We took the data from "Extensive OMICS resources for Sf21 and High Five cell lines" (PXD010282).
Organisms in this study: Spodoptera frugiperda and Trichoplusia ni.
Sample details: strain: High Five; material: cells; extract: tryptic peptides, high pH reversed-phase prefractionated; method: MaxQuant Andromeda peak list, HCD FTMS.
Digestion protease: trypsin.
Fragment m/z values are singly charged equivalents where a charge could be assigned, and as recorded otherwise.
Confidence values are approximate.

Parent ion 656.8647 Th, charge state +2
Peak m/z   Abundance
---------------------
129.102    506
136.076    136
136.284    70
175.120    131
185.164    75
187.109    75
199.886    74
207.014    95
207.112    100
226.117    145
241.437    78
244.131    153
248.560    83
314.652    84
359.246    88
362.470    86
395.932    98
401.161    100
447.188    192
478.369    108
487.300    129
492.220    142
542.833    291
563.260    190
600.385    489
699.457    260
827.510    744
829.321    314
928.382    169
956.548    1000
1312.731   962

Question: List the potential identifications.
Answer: [Acetyl]-ADKEQVIQALR
Match confidence: 99%

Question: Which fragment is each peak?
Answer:
mz,ion
175.120,y1
359.246,y3
487.300,y4
600.385,y5
699.457,y6
827.510,y7
956.548,y8
542.833,y9++
1312.731,parent
244.131,internal DK

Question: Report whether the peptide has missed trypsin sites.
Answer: 1 missed, following K3.

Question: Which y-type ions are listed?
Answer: y1, y3, y4, y5, y6, y7, y8 and y9.